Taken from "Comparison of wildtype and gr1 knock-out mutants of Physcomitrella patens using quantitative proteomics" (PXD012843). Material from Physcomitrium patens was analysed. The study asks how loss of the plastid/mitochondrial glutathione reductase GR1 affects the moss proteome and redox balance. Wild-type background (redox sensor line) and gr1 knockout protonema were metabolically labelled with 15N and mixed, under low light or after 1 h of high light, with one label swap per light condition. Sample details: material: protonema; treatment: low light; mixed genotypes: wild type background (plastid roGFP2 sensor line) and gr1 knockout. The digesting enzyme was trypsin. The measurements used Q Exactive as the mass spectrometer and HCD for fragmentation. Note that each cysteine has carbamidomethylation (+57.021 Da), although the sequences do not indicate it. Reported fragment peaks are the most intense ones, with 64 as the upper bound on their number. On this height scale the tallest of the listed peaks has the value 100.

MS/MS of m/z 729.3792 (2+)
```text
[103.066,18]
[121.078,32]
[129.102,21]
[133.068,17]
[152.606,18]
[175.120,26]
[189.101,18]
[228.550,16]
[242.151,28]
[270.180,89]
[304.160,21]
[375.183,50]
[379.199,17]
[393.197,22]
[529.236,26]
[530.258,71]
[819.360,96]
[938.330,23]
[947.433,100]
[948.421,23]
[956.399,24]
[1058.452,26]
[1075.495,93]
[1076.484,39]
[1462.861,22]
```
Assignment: VGLIQQGMTPEER (confidence 0.99)
Calculated monoisotopic mass: 1456.7344 Da
Precursor mass error: +6.5 ppm
Backbone bonds with an ion: 7 of 12
Protein match: Protein translocase subunit SecA (LOC112273257, A0A2K1IU82)
Organism: Physcomitrium patens
Fragment matches: y1 (175.12), y2 (304.16), y4 (530.26), y7 (819.36), y8 (947.43), y9 (1075.50), b3 (270.18), y9-NH3 (1058.45), y9-H2O^2 (529.24), a2 (129.10), internal IQ (242.15)